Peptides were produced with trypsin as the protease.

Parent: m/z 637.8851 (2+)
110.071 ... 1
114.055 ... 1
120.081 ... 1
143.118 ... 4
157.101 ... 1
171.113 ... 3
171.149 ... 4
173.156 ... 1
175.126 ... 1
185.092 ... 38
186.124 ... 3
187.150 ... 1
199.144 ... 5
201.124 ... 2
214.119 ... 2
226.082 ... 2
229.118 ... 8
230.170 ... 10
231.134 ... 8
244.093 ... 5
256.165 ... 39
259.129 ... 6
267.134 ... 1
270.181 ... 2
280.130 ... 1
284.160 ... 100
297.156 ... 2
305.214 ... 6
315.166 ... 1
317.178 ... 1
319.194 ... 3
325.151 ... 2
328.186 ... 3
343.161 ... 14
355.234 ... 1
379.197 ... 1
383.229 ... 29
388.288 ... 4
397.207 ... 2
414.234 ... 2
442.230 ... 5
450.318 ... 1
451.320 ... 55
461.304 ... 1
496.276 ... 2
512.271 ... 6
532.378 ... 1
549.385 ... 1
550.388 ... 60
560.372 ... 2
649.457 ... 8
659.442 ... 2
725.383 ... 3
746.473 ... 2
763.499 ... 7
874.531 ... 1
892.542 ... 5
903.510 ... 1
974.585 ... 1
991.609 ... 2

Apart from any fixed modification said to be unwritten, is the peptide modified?
Yes. Mods: acetylation on the N-terminus and a TMTpro tag on K9.

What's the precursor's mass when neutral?
1273.756 Da, which is the difference m/z − 1.00728 multiplied by 2.

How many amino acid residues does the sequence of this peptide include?
It has 9 residues.

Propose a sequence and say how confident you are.
1. (+42.01)-AAVVENVVK(+304.21) (confident, 99%)

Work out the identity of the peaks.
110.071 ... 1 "?"
114.055 ... 1 "b1"
120.081 ... 1 "?"
143.118 ... 4 "int AV-CO"
157.101 ... 1 "?"
171.113 ... 3 "int AV"
171.149 ... 4 "int VV-CO"
173.156 ... 1 "?"
175.126 ... 1 "?"
185.092 ... 38 "b2"
186.124 ... 3 "int NV-CO"
187.150 ... 1 "?"
199.144 ... 5 "int VV"
201.124 ... 2 "int VE-CO"
214.119 ... 2 "int NV"
226.082 ... 2 "int EN-H2O"
229.118 ... 8 "int VE"
230.170 ... 10 "?"
231.134 ... 8 "?"
244.093 ... 5 "int EN"
256.165 ... 39 "a3"
259.129 ... 6 "?"
267.134 ... 1 "?"
270.181 ... 2 "int AVV"
280.130 ... 1 "?"
284.160 ... 100 "b3"
297.156 ... 2 "?"
305.214 ... 6 "whole tag"
315.166 ... 1 "?"
317.178 ... 1 "?"
319.194 ... 3 "?"
325.151 ... 2 "int VEN-H2O"
328.186 ... 3 "int VVE"
343.161 ... 14 "int VEN"
355.234 ... 1 "a4"
379.197 ... 1 "?"
383.229 ... 29 "b4"
388.288 ... 4 "?"
397.207 ... 2 "?"
414.234 ... 2 "?"
442.230 ... 5 "int VVEN"
450.318 ... 1 "?"
451.320 ... 55 "y1"
461.304 ... 1 "?"
496.276 ... 2 "?"
512.271 ... 6 "b5"
532.378 ... 1 "y2-H2O"
549.385 ... 1 "?"
550.388 ... 60 "y2"
560.372 ... 2 "?"
649.457 ... 8 "y3"
659.442 ... 2 "?"
725.383 ... 3 "b7"
746.473 ... 2 "y4-NH3"
763.499 ... 7 "y4"
874.531 ... 1 "y5-H2O"
892.542 ... 5 "y5"
903.510 ... 1 "?"
974.585 ... 1 "y6-NH3"
991.609 ... 2 "y6"